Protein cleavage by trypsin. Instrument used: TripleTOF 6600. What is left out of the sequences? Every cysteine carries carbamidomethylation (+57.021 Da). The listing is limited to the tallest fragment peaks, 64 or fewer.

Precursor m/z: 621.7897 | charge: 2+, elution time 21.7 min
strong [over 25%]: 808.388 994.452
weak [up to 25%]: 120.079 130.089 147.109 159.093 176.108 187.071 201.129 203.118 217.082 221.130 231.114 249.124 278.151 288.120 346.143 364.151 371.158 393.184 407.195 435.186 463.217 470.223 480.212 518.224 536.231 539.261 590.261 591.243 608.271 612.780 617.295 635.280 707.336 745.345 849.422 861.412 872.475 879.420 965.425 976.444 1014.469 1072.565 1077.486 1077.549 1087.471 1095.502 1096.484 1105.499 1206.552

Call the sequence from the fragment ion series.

With a charge of 2+, the precursor at m/z 621.7897 amounts to 1241.565 Da as a neutral molecule.

y series read C-terminus first; origin at water plus a proton (19.018):
y2 278.151: +259.133 = maybe K + M; order not shown
y3 393.184: +115.033 = D
y4 480.212: +87.028 = S
y5 608.271: +128.059 = Q
y6 707.336: +99.065 = V
y7 808.388: +101.052 = T
y8 879.420: +71.032 = A
y9 994.452: +115.032 = D
y10 1095.502: +101.050 = T
Intact peptide (MH+) less the final y ion: 147.07 = F

With a proton (1.007) as the starting point, the b ladder from the N-terminus reads:
b2 249.124: +248.117 = maybe F + T; order not shown
b3 364.151: +115.027 = D
b4 435.186: +71.035 = A
b5 536.231: +101.045 = T
b ion 965.425: +429.194 = an open gap
Gap between the last b ion and the whole peptide (MH+, less water): 259.14 = maybe K + M; order not shown

These steps get as far as FTDATVQSD[gap 259.133], leaving the gaps open.

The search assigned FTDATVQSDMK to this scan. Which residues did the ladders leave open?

MK weighs 259.135, for the gap of 259.133.
Its calculated mass is 1241.560 Da, and the precursor gives 1241.565.

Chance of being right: 0.99
Annotation:
y2	278.151
y3	393.184
y4	480.212
y5	608.271
y6	707.336
y7	808.388
y8	879.420
y9	994.452
y10	1095.502
b2	249.124
b3	364.151
b4	435.186
b5	536.231
b9	965.425
y5-H2O	590.261
y5-NH3	591.243
y8-H2O	861.412
y9-H2O	976.444
y10-H2O	1077.486
b2-H2O	231.114
b3-H2O	346.143
b5-H2O	518.224
b6-H2O	617.295
b7-H2O	745.345
a2	221.130
a4	407.195
prec-H2O++	612.780
DA internal	187.071
TD internal	217.082
TDA internal	288.120
immonium F	120.079